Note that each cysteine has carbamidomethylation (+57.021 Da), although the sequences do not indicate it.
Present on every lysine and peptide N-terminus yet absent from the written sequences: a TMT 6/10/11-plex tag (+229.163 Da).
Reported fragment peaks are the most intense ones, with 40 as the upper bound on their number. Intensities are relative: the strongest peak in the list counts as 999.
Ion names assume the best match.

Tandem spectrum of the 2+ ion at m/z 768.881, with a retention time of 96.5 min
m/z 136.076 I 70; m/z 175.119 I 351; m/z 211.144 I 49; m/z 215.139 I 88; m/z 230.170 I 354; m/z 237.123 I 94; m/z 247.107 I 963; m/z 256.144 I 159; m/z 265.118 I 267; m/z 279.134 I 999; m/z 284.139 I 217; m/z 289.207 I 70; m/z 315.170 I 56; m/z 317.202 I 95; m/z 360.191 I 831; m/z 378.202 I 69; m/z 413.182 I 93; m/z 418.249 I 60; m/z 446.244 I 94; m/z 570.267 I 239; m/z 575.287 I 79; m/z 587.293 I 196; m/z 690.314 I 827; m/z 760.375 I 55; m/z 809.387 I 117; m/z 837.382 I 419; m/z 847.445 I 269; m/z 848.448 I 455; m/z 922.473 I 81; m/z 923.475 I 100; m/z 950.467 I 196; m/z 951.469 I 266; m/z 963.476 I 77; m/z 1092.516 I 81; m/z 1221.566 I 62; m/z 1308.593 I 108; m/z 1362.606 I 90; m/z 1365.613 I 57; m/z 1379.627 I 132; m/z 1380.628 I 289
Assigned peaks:
mz,ion
175.119,y1 +R
587.293,y4 +PWE
847.445,y6 +FL
317.202,b1 +S
446.244,b2 +E
575.287,b3 +E
690.314,b4 +D
837.382,b5 +F
950.467,b6 +L
570.267,y4-NH3
289.207,a1
418.249,a2
809.387,a5
922.473,a6
413.182,internal PWE
230.170,intact tag
Likeliest peptide: SEEDFLPWER (firm)
Modifications: only the fixed ones
Monoisotopic mass: 1535.7459 Da
Intensity explained: 39%
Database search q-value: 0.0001
Organism: Mus musculus
Residues whose order the peaks leave open: P7-E9

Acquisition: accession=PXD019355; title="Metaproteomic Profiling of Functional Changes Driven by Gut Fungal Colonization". This one is from Mus musculus. Recorded for this sample: material: jejunal tissue. Digest: trypsin. Note that the data were acquired on Orbitrap Fusion Lumos with HCD fragmentation.